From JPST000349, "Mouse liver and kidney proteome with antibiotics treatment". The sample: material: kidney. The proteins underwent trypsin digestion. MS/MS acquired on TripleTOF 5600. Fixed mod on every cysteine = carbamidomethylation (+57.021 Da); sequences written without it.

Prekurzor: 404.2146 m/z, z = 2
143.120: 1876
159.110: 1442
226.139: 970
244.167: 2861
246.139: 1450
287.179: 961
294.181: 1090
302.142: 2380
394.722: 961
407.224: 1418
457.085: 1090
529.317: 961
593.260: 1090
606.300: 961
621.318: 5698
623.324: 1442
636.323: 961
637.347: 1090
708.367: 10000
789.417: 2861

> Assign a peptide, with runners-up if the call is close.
{"VSDVYPK": "98%"}

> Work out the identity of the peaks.
y2 at 244.167, y3 at 407.224, y5 at 621.318, y6 at 708.367, a2 at 159.110

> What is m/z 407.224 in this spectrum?
The peak at m/z 407.224 comes from y3, that is, the last 3 residues (YPK), charge 1+.

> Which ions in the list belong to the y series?
y2, y3, y5 and y6.

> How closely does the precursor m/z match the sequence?
The calculated m/z comes out at 404.2160, for an error of -3.4 ppm.